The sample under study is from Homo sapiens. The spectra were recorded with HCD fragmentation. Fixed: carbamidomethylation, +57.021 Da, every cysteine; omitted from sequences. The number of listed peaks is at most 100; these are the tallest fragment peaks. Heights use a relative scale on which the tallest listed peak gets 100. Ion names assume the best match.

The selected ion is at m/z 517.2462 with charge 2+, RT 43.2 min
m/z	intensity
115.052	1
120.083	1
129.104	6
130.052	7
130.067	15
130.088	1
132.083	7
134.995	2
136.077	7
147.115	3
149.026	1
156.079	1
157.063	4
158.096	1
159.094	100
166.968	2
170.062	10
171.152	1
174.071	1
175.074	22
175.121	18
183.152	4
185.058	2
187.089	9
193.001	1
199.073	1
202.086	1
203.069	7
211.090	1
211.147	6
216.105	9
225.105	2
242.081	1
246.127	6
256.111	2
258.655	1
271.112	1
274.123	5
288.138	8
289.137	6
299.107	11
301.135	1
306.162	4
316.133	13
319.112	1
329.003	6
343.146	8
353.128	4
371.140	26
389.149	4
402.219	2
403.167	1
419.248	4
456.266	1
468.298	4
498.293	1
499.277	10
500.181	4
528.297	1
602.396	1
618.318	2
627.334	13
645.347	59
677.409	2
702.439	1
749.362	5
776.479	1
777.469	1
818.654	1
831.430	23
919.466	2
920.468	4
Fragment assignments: 158.096: y1-NH3; 159.094: W immonium; 175.074: a2; 175.121: y1; 183.152: internal PL-CO; 185.058: b2-H2O; 203.069: b2; 211.147: internal PL; 246.127: internal SW-CO; 256.111: internal SW-H2O; 258.655: y4^2+; 274.123: internal SW; 288.138: internal WE-CO; 289.137: y2-NH3; 306.162: y2; 316.133: internal WE; 371.140: b3-H2O; 389.149: b3; 402.219: y3-NH3; 403.167: internal SWE; 419.248: y3; 498.293: y4-H2O; 499.277: y4-NH3; 500.181: b4-H2O; 627.334: y5-H2O; 645.347: y5; 831.430: y6
Best candidate: DSWEPLMR
Posterior probability: 0.99
Calculated mass: 1032.4699 Da
Mass error: +7.7 ppm
Organism: Homo sapiens